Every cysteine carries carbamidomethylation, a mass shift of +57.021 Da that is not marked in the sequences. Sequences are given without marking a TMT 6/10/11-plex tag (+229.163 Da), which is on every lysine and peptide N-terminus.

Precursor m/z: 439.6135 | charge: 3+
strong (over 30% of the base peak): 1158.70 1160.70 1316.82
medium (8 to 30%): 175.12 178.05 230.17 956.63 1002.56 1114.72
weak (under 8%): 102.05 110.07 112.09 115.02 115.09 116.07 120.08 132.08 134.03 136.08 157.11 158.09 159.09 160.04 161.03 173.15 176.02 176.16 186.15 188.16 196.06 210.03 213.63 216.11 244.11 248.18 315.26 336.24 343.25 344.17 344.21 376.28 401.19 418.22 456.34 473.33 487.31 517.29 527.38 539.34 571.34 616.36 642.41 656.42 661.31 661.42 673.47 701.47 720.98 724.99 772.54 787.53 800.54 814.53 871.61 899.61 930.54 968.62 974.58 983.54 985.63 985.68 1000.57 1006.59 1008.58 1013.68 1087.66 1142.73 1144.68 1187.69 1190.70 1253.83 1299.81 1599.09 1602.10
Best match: NKVVGWR (prob. 0.99)
Modifications: only the fixed ones; Elemental formula: C55[13C]8H103N15[15N]2O13; Error: +4.3 ppm; Explained intensity: 43%; Bonds covered: 6 of 6; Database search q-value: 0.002; Protein: Ribosome maturation protein SBDS (SBDS, Q9Y3A5); Location: 34-40; Protein's organism: Homo sapiens; Observed mass: 1315.819 Da
Marked peaks:
1316.82,prec
175.12,y(1)
230.17,tag ion
956.63,b(5)
800.54,b(3)
159.09,immonium W
899.61,b(4)
158.09,y(1)-NH3
701.47,b(2)
772.54,a(3)
112.09,immonium R-NH3
418.22,y(3)
871.61,a(4)
673.47,a(2)
517.29,y(4)
616.36,y(5)
344.21,b(1)
401.19,y(3)-NH3
487.31,y(6)^2
344.17,y(2)-NH3
157.11,y(1)-H2O

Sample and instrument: Organism: Homo sapiens. Experimental condition: material: esophageal biopsy; multiplexed: Barrett's esophagus, paired adjacent normal and non-Barrett's control biopsies. The protease used was trypsin. Analysis was carried out on Q Exactive HF-X. Peaks come from MaxQuant's processed lists, in which most multiply charged fragments are given as 1+.